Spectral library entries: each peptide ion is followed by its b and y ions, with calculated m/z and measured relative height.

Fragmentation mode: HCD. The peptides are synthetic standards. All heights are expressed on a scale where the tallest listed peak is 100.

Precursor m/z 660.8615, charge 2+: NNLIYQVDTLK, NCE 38
* 147.113 -> 11 (y1)
* 229.093 -> 100 (b2)
* 260.197 -> 7 (y2)
* 342.177 -> 52 (b3)
* 361.245 -> 18 (y3)
* 455.261 -> 1 (b4)
* 476.271 -> 22 (y4)
* 575.340 -> 18 (y5)
* 703.398 -> 9 (y6)
* 866.462 -> 33 (y7)
* 979.546 -> 13 (y8)
* 1092.630 -> 4 (y9)

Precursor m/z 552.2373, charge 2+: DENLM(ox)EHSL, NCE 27
* 110.071 -> 2 (Imm-H)
* 132.102 -> 4 (y1)
* 219.134 -> 9 (y2)
* 245.077 -> 86 (b2)
* 356.193 -> 23 (y3)
* 359.120 -> 50 (b3)
* 373.181 -> 6 (y6^2)
* 430.203 -> 17 (y7^2)
* 443.174 -> 1 (b7^2)
* 472.204 -> 10 (b4)
* 485.235 -> 31 (y4)
* 486.690 -> 2 (b8^2)
* 494.724 -> 3 (y8^2)
* 619.239 -> 4 (b5)
* 632.271 -> 89 (y5)
* 745.355 -> 51 (y6)
* 748.282 -> 1 (b6)
* 859.398 -> 100 (y7)
* 885.341 -> 2 (b7)
* 972.373 -> 2 (b8)

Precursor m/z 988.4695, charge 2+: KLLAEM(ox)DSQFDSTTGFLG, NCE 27
* 189.123 -> 78 (y2)
* 242.186 -> 22 (b2)
* 336.192 -> 28 (y3)
* 355.270 -> 44 (b3)
* 393.213 -> 17 (y4)
* 426.307 -> 39 (b4)
* 494.261 -> 39 (y5)
* 516.755 -> 11 (b9^2)
* 555.350 -> 33 (b5)
* 590.289 -> 22 (b10^2)
* 595.309 -> 11 (y6)
* 647.803 -> 67 (b11^2)
* 691.319 -> 44 (b12^2)
* 702.385 -> 22 (b6)
* 741.843 -> 17 (b13^2)
* 792.367 -> 11 (b14^2)
* 817.412 -> 33 (b7)
* 820.877 -> 94 (b15^2)
* 894.411 -> 100 (b16^2)
* 904.444 -> 28 (b8)
* 950.953 -> 50 (b17^2)
* 1032.503 -> 61 (b9)
* 1179.571 -> 61 (b10)
* 1294.598 -> 61 (b11)
* 1381.630 -> 28 (b12)
* 1482.678 -> 22 (b13)

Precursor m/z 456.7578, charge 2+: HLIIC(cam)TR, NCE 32
* 175.119 -> 7 (y1)
* 251.150 -> 50 (b2)
* 276.167 -> 2 (y2)
* 364.234 -> 6 (b3)
* 436.197 -> 6 (y3)
* 477.318 -> 2 (b4)
* 549.281 -> 24 (y4)
* 662.365 -> 100 (y5)
* 775.449 -> 54 (y6)

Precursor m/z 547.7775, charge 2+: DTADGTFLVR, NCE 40
* 175.119 -> 45 (y1)
* 217.082 -> 31 (b2)
* 274.187 -> 15 (y2)
* 387.271 -> 16 (y3)
* 534.340 -> 31 (y4)
* 635.388 -> 13 (y5)
* 692.409 -> 100 (y6)
* 807.436 -> 74 (y7)
* 878.473 -> 62 (y8)

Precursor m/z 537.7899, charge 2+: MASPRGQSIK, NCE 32
* 147.113 -> 86 (y1)
* 203.085 -> 44 (b2)
* 260.197 -> 18 (y2)
* 290.117 -> 16 (b3)
* 347.229 -> 11 (y3)
* 393.235 -> 22 (y7^2)
* 408.195 -> 11 (b8^2)
* 436.751 -> 48 (y8^2)
* 472.270 -> 34 (y9^2)
* 532.309 -> 8 (y5)
* 728.351 -> 19 (b7)
* 785.463 -> 27 (y7)
* 815.383 -> 100 (b8)
* 872.495 -> 53 (y8)
* 928.467 -> 95 (b9)
* 943.532 -> 41 (y9)

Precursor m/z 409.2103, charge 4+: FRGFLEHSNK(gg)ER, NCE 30
* 152.592 -> 1 (b2^2)
* 175.119 -> 44 (y1)
* 181.103 -> 1 (b3^2)
* 254.637 -> 2 (b4^2)
* 304.162 -> 44 (y2)
* 361.198 -> 20 (b3)
* 376.191 -> 4 (y8^3)
* 425.214 -> 5 (y9^3)
* 442.720 -> 13 (y6^2)
* 444.230 -> 47 (b7^2)
* 487.746 -> 17 (b8^2)
* 496.255 -> 7 (y11^3)
* 508.267 -> 100 (b4)
* 544.767 -> 20 (b9^2)
* 546.299 -> 15 (y3)
* 563.784 -> 4 (y8^2)
* 621.351 -> 32 (b5)
* 637.318 -> 14 (y9^2)
* 660.342 -> 4 (y4)
* 665.836 -> 3 (b10^2)
* 730.357 -> 2 (b11^2)
* 747.374 -> 12 (y5)
* 750.393 -> 76 (b6)
* 884.433 -> 2 (y6)
* 887.452 -> 3 (b7)

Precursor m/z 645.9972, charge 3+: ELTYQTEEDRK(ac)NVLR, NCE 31
* 175.119 -> 6 (y1)
* 243.134 -> 7 (b2)
* 288.203 -> 1 (y2)
* 344.182 -> 2 (b3)
* 414.264 -> 12 (y6^2)
* 471.778 -> 7 (y7^2)
* 501.314 -> 1 (y4)
* 536.299 -> 7 (y8^2)
* 600.820 -> 15 (y9^2)
* 651.344 -> 67 (y10^2)
* 715.373 -> 67 (y11^2)
* 796.905 -> 59 (y12^2)
* 847.429 -> 100 (y13^2)
* 903.971 -> 3 (y14^2)

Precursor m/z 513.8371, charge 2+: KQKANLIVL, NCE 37
* 132.102 -> 26 (y1)
* 231.170 -> 76 (y2)
* 257.161 -> 13 (b2)
* 342.214 -> 28 (b6^2)
* 385.256 -> 85 (b3)
* 398.756 -> 13 (b7^2)
* 456.293 -> 9 (b4)
* 570.336 -> 26 (b5)
* 683.420 -> 100 (b6)
* 796.504 -> 59 (b7)
* 895.572 -> 4 (b8)

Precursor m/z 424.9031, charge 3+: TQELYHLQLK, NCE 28
* 147.113 -> 57 (y1)
* 230.114 -> 68 (b2)
* 260.197 -> 42 (y2)
* 319.703 -> 34 (y5^2)
* 359.156 -> 11 (b3)
* 386.685 -> 4 (b6^2)
* 388.255 -> 25 (y3)
* 401.235 -> 64 (y6^2)
* 457.777 -> 42 (y7^2)
* 472.240 -> 4 (b4)
* 501.340 -> 55 (y4)
* 507.256 -> 4 (b8^2)
* 522.298 -> 100 (y8^2)
* 586.327 -> 25 (y9^2)
* 638.398 -> 51 (y5)
* 772.362 -> 2 (b6)
* 801.462 -> 40 (y6)
* 885.446 -> 2 (b7)
* 914.546 -> 9 (y7)
* 1043.588 -> 2 (y8)